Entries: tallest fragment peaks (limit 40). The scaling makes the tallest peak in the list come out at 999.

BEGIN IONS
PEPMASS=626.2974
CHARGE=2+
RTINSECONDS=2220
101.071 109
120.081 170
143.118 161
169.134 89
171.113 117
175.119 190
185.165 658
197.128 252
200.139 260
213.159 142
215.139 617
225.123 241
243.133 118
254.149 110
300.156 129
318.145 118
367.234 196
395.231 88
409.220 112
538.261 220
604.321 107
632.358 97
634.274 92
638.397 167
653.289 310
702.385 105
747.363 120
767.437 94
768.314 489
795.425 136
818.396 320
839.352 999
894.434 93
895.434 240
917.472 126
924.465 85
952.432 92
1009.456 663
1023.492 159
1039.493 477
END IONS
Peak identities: 175.119 y(1) +R; 409.220 y(3) +YA; 538.261 y(4) +E; 653.289 y(5) +D; 768.314 y(6) +D; 839.352 y(7) +A; 952.432 y(8) +L; 1009.456 y(9) +G; 243.133 b(2) +EL; 300.156 b(3) +G; 318.145 y(5)-H2O++; 225.123 b(2)-H2O; 395.231 b(4)-H2O; 215.139 a(2); 143.118 int(LG-CO); 171.113 int(LG)
Likeliest peptide: ELGLADDEYAR 99%
Modifications: none
Chemical formula: C53H82N14O21
Theoretical neutral mass: 1250.5779 Da
Cleavages seen: 8 of 10
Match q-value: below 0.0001
Taxon: Amycolatopsis mediterranei
Order taken from the database: E1-L2, Y9-A10
Another precursor seems to contribute: VIDEYTEAALK (2+, m/z 626.33): 213.159 b(2); 632.358 y(6); 795.425 y(7); 924.465 y(8); 1039.493 y(9)

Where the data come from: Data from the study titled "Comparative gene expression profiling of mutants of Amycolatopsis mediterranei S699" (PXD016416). Sample source (organism): Amycolatopsis mediterranei S699. Experimental condition: material: cells. Enzyme: trypsin. Spectra were acquired on Q Exactive.